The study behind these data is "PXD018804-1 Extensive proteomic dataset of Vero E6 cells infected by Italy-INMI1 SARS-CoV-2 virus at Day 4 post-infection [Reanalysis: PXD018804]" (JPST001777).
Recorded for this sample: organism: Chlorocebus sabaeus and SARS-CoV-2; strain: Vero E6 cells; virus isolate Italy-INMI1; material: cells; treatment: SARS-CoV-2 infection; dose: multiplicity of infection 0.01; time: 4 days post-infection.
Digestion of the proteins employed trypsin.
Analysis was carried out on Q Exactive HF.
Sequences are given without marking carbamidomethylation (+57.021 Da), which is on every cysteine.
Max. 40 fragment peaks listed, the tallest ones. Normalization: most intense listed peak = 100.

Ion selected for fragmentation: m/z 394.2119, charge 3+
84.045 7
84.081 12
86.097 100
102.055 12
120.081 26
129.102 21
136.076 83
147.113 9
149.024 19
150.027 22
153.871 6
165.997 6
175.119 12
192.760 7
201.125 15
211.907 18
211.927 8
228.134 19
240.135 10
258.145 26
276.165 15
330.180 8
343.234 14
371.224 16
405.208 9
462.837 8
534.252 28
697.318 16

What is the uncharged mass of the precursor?
Multiplying (m/z − 1.00728) by 3 gives a neutral mass of 1179.614 Da.

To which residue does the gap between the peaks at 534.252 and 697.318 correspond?
That is a gap of 163.066, so it matches tyrosine (Y) (residue mass 163.063).

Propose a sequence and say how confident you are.
  ISGLIYEETR (99%)

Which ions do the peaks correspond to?
- immonium L/I, 86.097
- immonium Y, 136.076
- y4, 534.252
- b3, 258.145
- b4, 371.224
- y5, 697.318
- y2, 276.165
- b2, 201.125
- a4, 343.234
- immonium E, 102.055
- y1, 175.119
- b3-H2O, 240.135
- y3, 405.208
- immonium E-H2O, 84.045

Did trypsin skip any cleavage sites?
No missed sites.

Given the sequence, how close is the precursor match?
Referenced to the computed m/z of 394.2118, the error is +0.3 ppm.

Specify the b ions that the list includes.
b2, b3 and b4.

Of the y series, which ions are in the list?
y1, y2, y3, y4 and y5.